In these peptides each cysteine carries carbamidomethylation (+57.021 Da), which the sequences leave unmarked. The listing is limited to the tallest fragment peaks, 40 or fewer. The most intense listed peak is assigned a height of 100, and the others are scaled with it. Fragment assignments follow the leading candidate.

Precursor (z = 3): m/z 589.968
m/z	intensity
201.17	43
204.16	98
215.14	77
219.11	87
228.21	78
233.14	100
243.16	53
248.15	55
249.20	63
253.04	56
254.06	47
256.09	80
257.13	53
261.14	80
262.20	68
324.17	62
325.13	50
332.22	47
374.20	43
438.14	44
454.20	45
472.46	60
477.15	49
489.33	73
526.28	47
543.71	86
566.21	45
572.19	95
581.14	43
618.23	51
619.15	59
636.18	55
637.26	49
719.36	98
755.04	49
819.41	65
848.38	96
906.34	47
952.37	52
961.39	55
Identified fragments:
m/z 526.28: y9^2
m/z 619.15: y11^2
m/z 719.36: y13^2
m/z 819.41: y15^2
m/z 261.14: b2
m/z 332.22: b3
m/z 233.14: a2
Best hit: MEATVNAAALAQMYKR
Confidence in the match: 0.90
Not ruled out: nothing close
Explained intensity: 20% | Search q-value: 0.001 | Protein: Probable phosphate butyryltransferase (yqiS, P54530) | Location: 183-198 | Observed mass: 1766.882 Da

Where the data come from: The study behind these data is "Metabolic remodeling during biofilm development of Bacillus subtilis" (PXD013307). This sample is of Bacillus subtilis subsp. subtilis NCIB 3610 = ATCC 6051 = DSM 10 origin. Experimental condition: strain: NCIB 3610; material: pellicle biofilm cells; time: 32 h. The protease used was trypsin. Fragmentation method: HCD. Low-resolution MS/MS; allow 0.5 m/z on fragment masses.